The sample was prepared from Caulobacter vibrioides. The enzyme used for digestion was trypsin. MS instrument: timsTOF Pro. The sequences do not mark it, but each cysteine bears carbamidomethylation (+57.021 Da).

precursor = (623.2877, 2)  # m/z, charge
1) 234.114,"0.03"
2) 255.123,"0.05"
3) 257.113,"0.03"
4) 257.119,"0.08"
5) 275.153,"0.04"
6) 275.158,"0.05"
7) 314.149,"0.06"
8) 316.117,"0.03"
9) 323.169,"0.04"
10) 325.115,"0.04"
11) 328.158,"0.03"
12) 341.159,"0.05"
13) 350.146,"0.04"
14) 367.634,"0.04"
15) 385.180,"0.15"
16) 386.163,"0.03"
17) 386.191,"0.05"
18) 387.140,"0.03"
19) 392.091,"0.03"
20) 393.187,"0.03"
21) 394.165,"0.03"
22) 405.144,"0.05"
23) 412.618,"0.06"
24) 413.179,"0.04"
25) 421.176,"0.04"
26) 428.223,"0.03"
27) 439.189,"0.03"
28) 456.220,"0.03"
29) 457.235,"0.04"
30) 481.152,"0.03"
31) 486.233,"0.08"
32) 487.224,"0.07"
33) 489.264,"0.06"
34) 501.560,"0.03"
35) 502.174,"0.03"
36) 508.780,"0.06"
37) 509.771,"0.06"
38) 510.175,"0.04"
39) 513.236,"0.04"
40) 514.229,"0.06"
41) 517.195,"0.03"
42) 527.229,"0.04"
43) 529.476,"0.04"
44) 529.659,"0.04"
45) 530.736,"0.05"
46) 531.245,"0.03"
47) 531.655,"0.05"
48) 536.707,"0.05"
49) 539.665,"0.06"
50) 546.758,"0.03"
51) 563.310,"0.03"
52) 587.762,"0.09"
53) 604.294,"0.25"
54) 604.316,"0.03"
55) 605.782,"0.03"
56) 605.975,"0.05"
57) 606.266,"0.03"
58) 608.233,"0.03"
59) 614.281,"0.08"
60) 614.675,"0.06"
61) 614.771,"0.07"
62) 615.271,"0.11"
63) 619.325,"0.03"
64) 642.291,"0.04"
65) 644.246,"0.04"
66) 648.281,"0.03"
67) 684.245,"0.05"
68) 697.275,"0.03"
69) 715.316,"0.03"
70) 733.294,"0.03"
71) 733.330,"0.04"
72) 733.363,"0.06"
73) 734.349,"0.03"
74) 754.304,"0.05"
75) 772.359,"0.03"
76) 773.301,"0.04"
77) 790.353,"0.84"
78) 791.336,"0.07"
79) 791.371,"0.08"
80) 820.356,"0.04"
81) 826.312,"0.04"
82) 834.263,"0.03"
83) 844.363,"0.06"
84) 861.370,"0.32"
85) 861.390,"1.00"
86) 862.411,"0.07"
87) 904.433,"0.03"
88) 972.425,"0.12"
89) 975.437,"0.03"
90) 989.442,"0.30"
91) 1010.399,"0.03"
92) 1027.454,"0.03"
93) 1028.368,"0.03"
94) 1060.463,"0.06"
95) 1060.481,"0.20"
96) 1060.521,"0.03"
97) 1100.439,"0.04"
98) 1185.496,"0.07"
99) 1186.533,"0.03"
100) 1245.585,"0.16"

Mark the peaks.
y9 at 861.39 | y8 at 790.35 | y10 at 989.44 | y6 at 604.29 | y11 at 1060.48 | b4 at 385.18 | y10-NH3 at 972.43 | y12^2 at 587.76 | y10-H2O^2 at 486.23 | b3 at 257.12 | precursor-H2O^2 at 614.28 | precursor-NH3^2 at 614.77 | y5 at 489.26 | y9-NH3 at 844.36 | y11^2 at 530.74 | y7 at 733.33 | b7 at 642.29 | b6 at 513.24 | y7-H2O at 715.32 | a5 at 428.22 | b11-H2O at 1010.40 | y8-H2O at 772.36 | internal AQAG at 328.16 | internal QAGE at 386.16 | b5 at 456.22 | b5-NH3 at 439.19

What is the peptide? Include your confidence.
1. ANAQAGEDEAAAK | very high, 99%

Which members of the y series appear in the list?
y5, y6, y7, y8, y9, y10, y11 and y12.

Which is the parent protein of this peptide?
Uncharacterized protein (CC_0088, Q9ABY2), residues 1545 to 1557.

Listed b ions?
b3, b4, b5, b6 and b7.

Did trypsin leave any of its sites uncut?
Missed sites: 0.